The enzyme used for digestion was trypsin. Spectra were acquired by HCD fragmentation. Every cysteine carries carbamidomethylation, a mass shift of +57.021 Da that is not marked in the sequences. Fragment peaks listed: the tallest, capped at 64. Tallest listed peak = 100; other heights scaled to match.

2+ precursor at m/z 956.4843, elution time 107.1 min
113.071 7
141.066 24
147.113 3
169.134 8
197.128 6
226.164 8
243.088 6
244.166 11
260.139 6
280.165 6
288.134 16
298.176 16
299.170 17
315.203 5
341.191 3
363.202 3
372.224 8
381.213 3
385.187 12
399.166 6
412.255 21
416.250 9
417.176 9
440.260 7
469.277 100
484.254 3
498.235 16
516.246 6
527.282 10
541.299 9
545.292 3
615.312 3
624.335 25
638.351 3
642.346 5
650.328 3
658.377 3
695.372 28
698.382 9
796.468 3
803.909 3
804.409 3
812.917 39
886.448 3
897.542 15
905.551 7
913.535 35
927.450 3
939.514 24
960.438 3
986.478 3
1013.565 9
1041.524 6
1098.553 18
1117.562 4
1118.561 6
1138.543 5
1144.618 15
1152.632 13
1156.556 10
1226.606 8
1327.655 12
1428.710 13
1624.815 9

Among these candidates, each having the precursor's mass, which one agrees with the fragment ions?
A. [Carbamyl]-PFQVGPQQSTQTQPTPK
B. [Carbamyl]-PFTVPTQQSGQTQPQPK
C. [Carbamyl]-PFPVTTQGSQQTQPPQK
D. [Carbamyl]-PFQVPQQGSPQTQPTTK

Answer: C ([Carbamyl]-PFPVTTQGSQQTQPPQK).

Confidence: very strong
Fragment annotation: y4 (469.277), y15^2+ (812.917), b1 (141.066), y10 (1098.553), int PVT (298.176), b2 (288.134), y13 (1428.710), y12 (1327.655), b3 (385.187), int PVTTQ (527.282), y15 (1624.815), y6 (698.382), y11 (1226.606), int PV-CO (169.134), y3 (372.224), a1 (113.071), int PVT-H2O (280.165), a2 (260.139), int PV (197.128), y9 (1041.524), y15-NH3^2+ (804.409), y1 (147.113), b4 (484.254), y16^2+ (886.448), y15-H2O^2+ (803.909)